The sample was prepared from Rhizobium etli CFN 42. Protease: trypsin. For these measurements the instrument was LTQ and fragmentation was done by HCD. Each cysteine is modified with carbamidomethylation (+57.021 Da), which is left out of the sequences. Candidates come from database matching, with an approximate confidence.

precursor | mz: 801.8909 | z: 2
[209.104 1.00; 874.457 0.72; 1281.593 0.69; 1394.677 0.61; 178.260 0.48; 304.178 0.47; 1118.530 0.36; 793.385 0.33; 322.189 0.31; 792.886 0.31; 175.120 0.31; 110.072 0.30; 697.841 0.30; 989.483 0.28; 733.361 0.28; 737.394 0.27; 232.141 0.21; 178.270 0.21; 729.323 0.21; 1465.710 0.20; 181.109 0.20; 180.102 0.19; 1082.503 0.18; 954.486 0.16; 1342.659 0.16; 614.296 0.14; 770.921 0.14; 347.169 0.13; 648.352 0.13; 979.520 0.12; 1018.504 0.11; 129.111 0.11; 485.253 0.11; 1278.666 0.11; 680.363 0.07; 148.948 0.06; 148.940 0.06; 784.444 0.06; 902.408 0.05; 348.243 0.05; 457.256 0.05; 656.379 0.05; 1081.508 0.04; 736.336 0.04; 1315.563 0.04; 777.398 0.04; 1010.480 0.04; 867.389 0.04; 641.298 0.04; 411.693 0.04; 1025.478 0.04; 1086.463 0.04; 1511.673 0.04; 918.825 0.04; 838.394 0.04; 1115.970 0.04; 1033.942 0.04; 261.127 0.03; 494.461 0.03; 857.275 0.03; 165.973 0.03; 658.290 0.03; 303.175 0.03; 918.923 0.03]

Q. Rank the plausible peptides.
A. HALYEDHGYSAAIR [99%]

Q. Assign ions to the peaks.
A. 209.104 is b2 | 874.457 is y8 | 1281.593 is y11 | 1394.677 is y12 | 304.178 is b3-H2O | 1118.530 is y10 | 793.385 is prec-H2O²⁺ isotope | 322.189 is b3 | 792.886 is prec-H2O²⁺ | 175.120 is y1 | 110.072 is immonium H | 697.841 is y12²⁺ | 989.483 is y9 | 733.361 is y13²⁺ | 737.394 is y7 | 729.323 is b6 | 1465.710 is y13 | 181.109 is a2 | 614.296 is b5 | 485.253 is b4 | 457.256 is a4 | 641.298 is y11²⁺ | 1086.463 is b9 | 658.290 is b12²⁺